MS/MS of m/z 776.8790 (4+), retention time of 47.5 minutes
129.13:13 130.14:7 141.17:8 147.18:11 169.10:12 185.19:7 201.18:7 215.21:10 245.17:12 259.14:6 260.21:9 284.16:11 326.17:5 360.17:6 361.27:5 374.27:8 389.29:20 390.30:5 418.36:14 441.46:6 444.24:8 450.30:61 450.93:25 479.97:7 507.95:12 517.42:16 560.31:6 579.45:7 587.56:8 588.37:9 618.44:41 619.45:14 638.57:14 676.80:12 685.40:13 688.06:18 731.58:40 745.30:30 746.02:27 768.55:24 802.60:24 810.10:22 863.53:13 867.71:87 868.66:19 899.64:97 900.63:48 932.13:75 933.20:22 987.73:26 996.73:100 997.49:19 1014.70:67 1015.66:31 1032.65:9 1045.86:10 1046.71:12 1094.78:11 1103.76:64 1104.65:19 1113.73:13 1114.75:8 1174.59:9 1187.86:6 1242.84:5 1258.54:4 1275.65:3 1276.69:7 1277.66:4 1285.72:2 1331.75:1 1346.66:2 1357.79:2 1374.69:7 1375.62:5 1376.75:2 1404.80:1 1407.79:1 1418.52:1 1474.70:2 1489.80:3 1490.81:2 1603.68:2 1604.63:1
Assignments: y1 at 147.18 | y2 at 260.21 | y4 at 418.36 | y5 at 517.42 | y6 at 618.44 | y7 at 731.58 | y8 at 802.60 | y9 at 899.64 | y9++ at 450.30 | y10 at 1014.70 | y10++ at 507.95 | y11 at 1113.73 | y12 at 1242.84 | b3 at 389.29 | b8++ at 479.97 | b10 at 1174.59 | b11 at 1275.65 | b11++ at 638.57 | b12 at 1374.69 | b12++ at 688.06 | b13 at 1489.80 | b13++ at 745.30 | b14++ at 810.10 | b15++ at 867.71 | b16++ at 932.13 | b17++ at 996.73 | b18++ at 1045.86 | b19++ at 1103.76 | b20+++ at 768.55 | b21++ at 1187.86 | b23+++ at 863.53 | y1-H2O at 129.13 | b2-H2O at 215.21 | b12-NH3 at 1357.79 | b17-H2O++ at 987.73 | b19-H2O++ at 1094.78 | b23-H2O++ at 1285.72 | a12 at 1346.66 | b3 isotope at 390.30 | y6 isotope at 619.45 | y9 isotope at 900.63 | y10 isotope at 1015.66 | y11 isotope at 1114.75 | b12 isotope at 1375.62 | b13 isotope at 1490.81
Assignment: TMRPTQKDSETVDEDEEVDPALTVGTIK
Assignment confidence: 0.99
Matched intensity: 76%; Protein's organism: Homo sapiens; Measured neutral mass: 3103.487 Da; Order not shown by the fragments: T1-R3, P4-D8, S9-E10, G25-T26

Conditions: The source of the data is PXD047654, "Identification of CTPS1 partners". Sample origin: Homo sapiens. Sample details: strain: HEK293T; material: cells; extract: GFP-Trap immunoprecipitate, on-bead tryptic digest. The enzyme used for digestion was trypsin. Instrument: Orbitrap Fusion; fragmentation: HCD. Fragment masses are of low resolution, good to about 0.5 m/z.